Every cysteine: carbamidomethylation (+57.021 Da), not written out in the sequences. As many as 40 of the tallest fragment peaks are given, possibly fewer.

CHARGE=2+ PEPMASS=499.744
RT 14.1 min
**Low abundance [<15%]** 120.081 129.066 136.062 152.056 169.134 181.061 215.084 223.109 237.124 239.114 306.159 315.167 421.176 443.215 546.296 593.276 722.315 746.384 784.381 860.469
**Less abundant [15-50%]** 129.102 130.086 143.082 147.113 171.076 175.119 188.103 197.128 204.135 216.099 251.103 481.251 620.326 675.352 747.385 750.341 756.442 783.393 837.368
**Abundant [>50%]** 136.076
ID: NTYSSLEGK
Match confidence: 0.99
Matched intensity: 44% | Bond coverage: 4 of 8 | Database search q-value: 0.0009 | Protein match: Multimerin-1 (MMRN1, Q13201) | Precursor neutral mass: 997.473 Da | Order not shown by the fragments: N1-T2, S4-E7
Matched peaks: 147.113 is y1, 204.135 is y2, 620.326 is y6, 783.393 is y7, 216.099 is b2, 129.102 is y1-H2O, 130.086 is y1-NH3, 315.167 is y3-H2O, 188.103 is a2, 136.076 is immonium Y

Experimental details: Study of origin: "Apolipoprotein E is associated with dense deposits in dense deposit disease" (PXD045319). Taxon: Homo sapiens. Experimental condition: material: laser-microdissected glomeruli (FFPE kidney biopsy). The proteins underwent trypsin digestion.